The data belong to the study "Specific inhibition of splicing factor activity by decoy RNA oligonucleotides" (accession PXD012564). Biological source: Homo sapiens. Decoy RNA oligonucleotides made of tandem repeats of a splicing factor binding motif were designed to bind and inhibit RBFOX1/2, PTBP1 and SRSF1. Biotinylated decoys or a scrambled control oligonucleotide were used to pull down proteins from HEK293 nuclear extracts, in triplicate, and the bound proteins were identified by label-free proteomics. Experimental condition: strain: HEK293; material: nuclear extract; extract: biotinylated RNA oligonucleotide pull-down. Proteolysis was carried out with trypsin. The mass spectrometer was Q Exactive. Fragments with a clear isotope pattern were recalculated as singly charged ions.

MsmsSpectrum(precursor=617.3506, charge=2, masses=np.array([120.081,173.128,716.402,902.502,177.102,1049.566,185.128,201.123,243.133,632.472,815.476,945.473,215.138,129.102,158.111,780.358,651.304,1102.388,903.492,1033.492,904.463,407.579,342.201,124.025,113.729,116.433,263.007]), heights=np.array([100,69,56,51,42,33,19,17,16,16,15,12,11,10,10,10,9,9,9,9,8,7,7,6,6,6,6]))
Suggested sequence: LAFSVTNNVIR [strong, 90%]
PTMs: none; Chemical formula: C55H92N16O16; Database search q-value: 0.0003; Source protein: Nucleoporin NUP188 (NUP188, Q5SRE5); Residues: 816-826; Neutral mass: 1232.687 Da; Residues whose order the peaks leave open: L1-A2, T6-R11
Annotation:
  120.081 imm(F)
  173.128 VT-CO internal
  716.402 y6
  902.502 y8
  1049.566 y9
  185.128 b2
  201.123 VT internal
  815.476 y7